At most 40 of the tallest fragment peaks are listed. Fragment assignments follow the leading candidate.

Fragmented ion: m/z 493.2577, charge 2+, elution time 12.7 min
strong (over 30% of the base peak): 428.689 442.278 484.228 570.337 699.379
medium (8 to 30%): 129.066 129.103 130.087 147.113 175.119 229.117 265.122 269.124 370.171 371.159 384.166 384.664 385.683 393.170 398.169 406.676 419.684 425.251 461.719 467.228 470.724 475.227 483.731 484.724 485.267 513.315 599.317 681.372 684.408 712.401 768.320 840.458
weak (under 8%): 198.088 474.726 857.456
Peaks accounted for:
129.066,b2
175.119,y1
269.124,b4-H2O
398.169,b5-H2O
425.251,y4-NH3
442.278,y4
513.315,y5
570.337,y6
681.372,y7-H2O
699.379,y7
857.456,y9
Best match: AGGTEGAPAVR 0.99
Mods: none
Formula: C40H68N14O15
Calculated monoisotopic mass: 984.4989 Da
Precursor error: +2.0 ppm
Matched intensity: 40%
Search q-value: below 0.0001
Precursor neutral mass: 984.501 Da

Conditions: The sample under study is from Moorella thermoacetica ATCC 39073. The sample: strain: ATCC 39073. Cleavage enzyme: trypsin. Mass spectrometer Orbitrap Fusion Lumos, fragmentation HCD.